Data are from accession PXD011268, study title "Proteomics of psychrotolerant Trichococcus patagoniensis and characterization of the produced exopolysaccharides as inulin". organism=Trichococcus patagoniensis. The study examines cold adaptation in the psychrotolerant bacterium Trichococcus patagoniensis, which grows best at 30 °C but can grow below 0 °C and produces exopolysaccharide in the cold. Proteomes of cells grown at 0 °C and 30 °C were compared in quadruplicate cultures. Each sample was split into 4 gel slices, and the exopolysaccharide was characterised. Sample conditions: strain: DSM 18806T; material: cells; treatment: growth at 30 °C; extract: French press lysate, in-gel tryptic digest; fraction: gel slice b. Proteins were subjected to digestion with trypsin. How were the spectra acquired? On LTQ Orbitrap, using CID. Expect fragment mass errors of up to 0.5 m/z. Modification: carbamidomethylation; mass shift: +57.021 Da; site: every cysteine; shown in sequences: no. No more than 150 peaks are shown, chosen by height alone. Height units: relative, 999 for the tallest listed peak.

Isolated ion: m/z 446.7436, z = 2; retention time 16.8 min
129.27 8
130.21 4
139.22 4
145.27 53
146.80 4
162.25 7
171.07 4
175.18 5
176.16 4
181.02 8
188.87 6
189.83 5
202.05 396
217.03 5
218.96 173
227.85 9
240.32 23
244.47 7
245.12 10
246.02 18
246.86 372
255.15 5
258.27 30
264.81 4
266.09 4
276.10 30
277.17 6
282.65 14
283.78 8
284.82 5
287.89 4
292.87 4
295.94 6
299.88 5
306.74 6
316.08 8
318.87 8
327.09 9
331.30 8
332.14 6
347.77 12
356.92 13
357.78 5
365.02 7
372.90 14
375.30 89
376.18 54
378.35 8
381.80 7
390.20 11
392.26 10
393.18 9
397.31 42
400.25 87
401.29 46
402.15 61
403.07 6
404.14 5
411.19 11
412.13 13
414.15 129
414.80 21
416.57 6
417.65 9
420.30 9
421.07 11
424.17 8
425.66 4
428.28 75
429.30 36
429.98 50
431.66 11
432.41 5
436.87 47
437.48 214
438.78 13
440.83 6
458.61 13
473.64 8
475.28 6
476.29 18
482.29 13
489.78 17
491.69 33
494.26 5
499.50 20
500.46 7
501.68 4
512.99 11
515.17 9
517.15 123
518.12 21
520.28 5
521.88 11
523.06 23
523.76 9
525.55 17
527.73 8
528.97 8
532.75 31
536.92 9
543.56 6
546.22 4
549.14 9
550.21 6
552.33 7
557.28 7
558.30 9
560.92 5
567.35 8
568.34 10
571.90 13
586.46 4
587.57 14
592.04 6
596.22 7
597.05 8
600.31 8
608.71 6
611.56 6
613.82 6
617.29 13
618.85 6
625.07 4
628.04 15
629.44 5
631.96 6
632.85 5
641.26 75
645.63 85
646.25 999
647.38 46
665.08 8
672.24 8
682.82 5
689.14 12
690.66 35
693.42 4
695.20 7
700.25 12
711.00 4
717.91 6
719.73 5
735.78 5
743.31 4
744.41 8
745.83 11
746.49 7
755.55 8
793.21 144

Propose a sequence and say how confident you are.
- VFEAAVEK (near certain)

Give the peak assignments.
{"218.96": "a(2)", "246.86": "b(2)", "276.10": "y(2)", "375.30": "y(3)", "397.31": "y(7)(2+)", "428.28": "y(4)-H2O", "437.48": "p-H2O(2+)", "517.15": "y(5)", "646.25": "y(6)", "647.38": "y(6) iso1", "793.21": "y(7)"}

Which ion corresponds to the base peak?
The peak at m/z 646.25 comes from y(6), that is, the last 6 residues (EAAVEK), charge 1+.